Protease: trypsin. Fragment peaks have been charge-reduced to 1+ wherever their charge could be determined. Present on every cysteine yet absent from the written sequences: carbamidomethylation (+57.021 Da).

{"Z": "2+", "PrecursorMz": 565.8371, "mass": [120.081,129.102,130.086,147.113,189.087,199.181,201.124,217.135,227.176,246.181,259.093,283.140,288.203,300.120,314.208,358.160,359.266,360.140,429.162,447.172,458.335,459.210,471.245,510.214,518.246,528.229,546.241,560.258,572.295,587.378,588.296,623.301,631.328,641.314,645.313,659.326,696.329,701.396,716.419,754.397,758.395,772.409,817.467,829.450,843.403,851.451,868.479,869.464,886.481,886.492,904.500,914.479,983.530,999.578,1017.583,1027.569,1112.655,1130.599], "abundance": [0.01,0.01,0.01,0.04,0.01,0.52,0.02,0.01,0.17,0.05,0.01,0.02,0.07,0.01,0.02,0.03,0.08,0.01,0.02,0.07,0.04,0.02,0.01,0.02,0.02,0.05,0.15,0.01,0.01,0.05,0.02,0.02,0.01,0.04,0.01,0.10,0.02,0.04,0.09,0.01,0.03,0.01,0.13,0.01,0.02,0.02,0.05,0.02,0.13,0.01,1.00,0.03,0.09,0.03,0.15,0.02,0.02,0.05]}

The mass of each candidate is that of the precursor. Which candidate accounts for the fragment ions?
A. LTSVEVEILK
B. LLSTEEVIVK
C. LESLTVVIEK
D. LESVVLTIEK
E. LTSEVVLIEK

B, namely LLSTEEVIVK. The b and y ion matches total 3 for A, 12 for B, 3 for C, 2 for D and 2 for E.

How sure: very strong
Assigned peaks:
147.113	y1+
246.181	y2+
359.266	y3+
458.335	y4+
587.378	y5+
716.419	y6+
817.467	y7+
904.500	y8+
1017.583	y9+
227.176	b2+
314.208	b3+
772.409	b7+
129.102	y1-H2O+
130.086	y1-NH3+
886.492	y8-H2O+
999.578	y9-H2O+
754.397	b7-H2O+
199.181	a2+
189.087	int ST
201.124	int LS
259.093	int EE
358.160	int EEV
360.140	int TEE
447.172	int STEE
459.210	int TEEV
471.245	int EEVI